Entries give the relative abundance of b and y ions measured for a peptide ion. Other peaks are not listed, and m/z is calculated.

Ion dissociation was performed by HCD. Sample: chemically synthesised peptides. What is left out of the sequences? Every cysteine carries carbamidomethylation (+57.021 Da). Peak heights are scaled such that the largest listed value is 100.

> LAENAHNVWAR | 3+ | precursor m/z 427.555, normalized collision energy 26
* 175.119 -> 7 "y1",
* 185.128 -> 17 "b2",
* 246.156 -> 5 "y2",
* 391.706 -> 19 "y6(2+)",
* 427.225 -> 10 "y7(2+)",
* 432.235 -> 15 "y3",
* 484.246 -> 19 "y8(2+)",
* 548.768 -> 41 "y9(2+)",
* 584.286 -> 100 "y10(2+)",
* 645.347 -> 27 "y5",
* 782.406 -> 17 "y6",
* 853.443 -> 7 "y7",
* 967.486 -> 4 "y8"

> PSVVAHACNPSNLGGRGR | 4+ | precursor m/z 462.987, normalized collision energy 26
* 175.119 -> 1 "y1",
* 185.092 -> 9 "b2",
* 284.160 -> 2 "b3",
* 296.166 -> 11 "b6(2+)",
* 305.170 -> 2 "y9(3+)",
* 331.685 -> 4 "b7(2+)",
* 411.700 -> 2 "b8(2+)",
* 454.266 -> 3 "b5",
* 457.252 -> 18 "y9(2+)",
* 465.893 -> 15 "y13(3+)",
* 468.721 -> 3 "b9(2+)",
* 489.573 -> 15 "y14(3+)",
* 514.273 -> 10 "y10(2+)",
* 522.595 -> 29 "y15(3+)",
* 555.618 -> 43 "y16(3+)",
* 584.629 -> 100 "y17(3+)",
* 591.325 -> 2 "b6",
* 594.289 -> 20 "y11(2+)",
* 629.807 -> 32 "y12(2+)",
* 698.337 -> 11 "y13(2+)",
* 733.855 -> 13 "y14(2+)",
* 783.389 -> 7 "y15(2+)"

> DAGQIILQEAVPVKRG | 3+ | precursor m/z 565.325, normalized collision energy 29
* 187.071 -> 62 "b2",
* 232.140 -> 4 "y2",
* 244.093 -> 17 "b3",
* 278.682 -> 19 "y5(2+)",
* 328.216 -> 2 "y6(2+)",
* 360.235 -> 3 "y3",
* 363.735 -> 3 "y7(2+)",
* 372.151 -> 40 "b4",
* 428.256 -> 7 "y8(2+)",
* 459.304 -> 2 "y4",
* 485.235 -> 15 "b5",
* 492.285 -> 31 "y9(2+)",
* 548.827 -> 65 "y10(2+)",
* 556.357 -> 83 "y5",
* 598.320 -> 2 "b6",
* 605.369 -> 100 "y11(2+)",
* 655.425 -> 18 "y6",
* 661.911 -> 78 "y12(2+)",
* 725.941 -> 11 "y13(2+)",
* 726.462 -> 33 "y7",
* 754.451 -> 57 "y14(2+)",
* 855.505 -> 28 "y8",
* 968.505 -> 2 "b9",
* 983.563 -> 25 "y9",
* 1096.647 -> 15 "y10",
* 1209.731 -> 3 "y11"

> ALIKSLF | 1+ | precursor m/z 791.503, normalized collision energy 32
* 166.086 -> 11 "y1",
* 185.128 -> 86 "b2",
* 279.170 -> 8 "y2",
* 298.213 -> 52 "b3",
* 426.307 -> 25 "b4",
* 494.297 -> 100 "y4",
* 513.340 -> 96 "b5",
* 607.381 -> 27 "y5",
* 626.424 -> 46 "b6"